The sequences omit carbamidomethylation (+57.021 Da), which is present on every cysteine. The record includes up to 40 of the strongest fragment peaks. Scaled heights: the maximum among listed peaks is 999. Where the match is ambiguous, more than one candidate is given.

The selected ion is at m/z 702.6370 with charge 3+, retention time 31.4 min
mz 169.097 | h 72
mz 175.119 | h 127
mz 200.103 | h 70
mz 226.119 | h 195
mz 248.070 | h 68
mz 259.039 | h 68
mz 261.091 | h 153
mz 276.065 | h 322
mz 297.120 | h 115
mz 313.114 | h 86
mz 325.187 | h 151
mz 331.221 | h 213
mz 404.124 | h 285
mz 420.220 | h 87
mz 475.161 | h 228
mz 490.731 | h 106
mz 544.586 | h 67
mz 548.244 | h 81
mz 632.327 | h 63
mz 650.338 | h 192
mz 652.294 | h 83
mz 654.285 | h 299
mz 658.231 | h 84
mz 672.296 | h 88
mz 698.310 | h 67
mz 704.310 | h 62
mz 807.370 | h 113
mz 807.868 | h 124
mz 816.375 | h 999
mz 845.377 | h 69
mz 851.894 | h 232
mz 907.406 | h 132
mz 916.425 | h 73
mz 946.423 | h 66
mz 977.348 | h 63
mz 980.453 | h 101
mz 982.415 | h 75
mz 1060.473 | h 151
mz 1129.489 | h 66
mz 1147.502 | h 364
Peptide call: DCQAPQVPDDGTGN[+0.9840]GFDRR (fairly high)
Mods: deamidation on N14
Precursor error: +1.1 ppm
Matched intensity: 70%
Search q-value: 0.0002
Protein: Slr0816 protein (slr0816, P74049)
Species: Synechocystis sp.
Observed mass: 2104.889 Da
Order not fixed by the main ion series: D1-C2, P5-V7, P8-D9, G11-N14, G15-D17
What each peak is: 175.119 is y1 | 331.221 is y2 | 650.338 is y5 | 980.453 is y9 | 490.731 is y9(2+) | 548.244 is y10(2+) | 654.285 is y12(2+) | 816.375 is y15(2+) | 851.894 is y16(2+) | 276.065 is b2 | 404.124 is b3 | 475.161 is b4 | 632.327 is y5-H2O | 807.370 is y15-H2O(2+) | 807.868 is y15-NH3(2+) | 907.406 is y17-NH3(2+) | 248.070 is a2 | 169.097 is internal-AP | 200.103 is internal-QA | 226.119 is internal-PQ | 325.187 is internal-PQV | 652.294 is internal-PQVPDD

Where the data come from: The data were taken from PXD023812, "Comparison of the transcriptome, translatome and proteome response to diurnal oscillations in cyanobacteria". The origin of the sample is Synechocystis sp. PCC 6803 substr. GT-I. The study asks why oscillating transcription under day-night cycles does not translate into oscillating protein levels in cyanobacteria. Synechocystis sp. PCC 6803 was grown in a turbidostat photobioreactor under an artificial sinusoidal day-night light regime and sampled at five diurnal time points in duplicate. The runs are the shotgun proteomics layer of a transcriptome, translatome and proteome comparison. Experimental condition: strain: PCC 6803 substrain GT-I; material: cells; medium: BG-11; setting: turbidostat photobioreactor, artificial day-night light regime, 7% CO2. Digestion of the proteins employed trypsin. The peptide ions were fragmented by HCD; the mass spectrometer was Q Exactive HF.